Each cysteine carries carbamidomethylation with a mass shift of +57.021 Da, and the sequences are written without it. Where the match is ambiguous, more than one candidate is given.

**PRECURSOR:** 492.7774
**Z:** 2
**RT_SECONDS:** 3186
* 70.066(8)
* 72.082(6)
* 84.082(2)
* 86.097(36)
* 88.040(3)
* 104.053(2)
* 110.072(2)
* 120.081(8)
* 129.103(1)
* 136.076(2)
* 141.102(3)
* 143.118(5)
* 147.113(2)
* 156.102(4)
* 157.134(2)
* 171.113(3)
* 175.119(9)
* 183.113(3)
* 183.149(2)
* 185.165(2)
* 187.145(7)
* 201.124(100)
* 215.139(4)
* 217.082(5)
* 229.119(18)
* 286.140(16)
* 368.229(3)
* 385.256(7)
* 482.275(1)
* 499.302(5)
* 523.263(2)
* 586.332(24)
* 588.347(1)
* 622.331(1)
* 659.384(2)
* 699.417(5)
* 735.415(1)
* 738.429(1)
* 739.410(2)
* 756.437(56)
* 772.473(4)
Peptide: DIGLSNPIR [very high, 99%]
Molecular formula: C42H73N13O14 | Theoretical neutral mass: 983.5400 Da | Share of listed intensity explained: 81% | Cleavages seen: 6 of 8 | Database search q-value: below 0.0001 | Taxon: Paracoccus denitrificans | Stretches of unproven order: D1-I2, P7-I8
Peak identities:
y1	175.119
y3	385.256
y4	499.302
y5	586.332
y6	699.417
y7	756.437
b2	229.119
b3	286.140
y3-NH3	368.229
y4-NH3	482.275
y7-H2O	738.429
y7-NH3	739.410
a1	88.040
a2	201.124
IG-CO internal	143.118
IG internal	171.113
Imm-P	70.066
Imm-L/I	86.097

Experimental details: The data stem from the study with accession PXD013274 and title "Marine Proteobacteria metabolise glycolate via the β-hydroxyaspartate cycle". The origin of the sample is Paracoccus denitrificans PD1222. The sample: strain: PD1222; material: cells; time: mid-exponential phase; extract: SDS lysate, tryptic peptides (SP3). The protease used was trypsin. MS used: Q Exactive.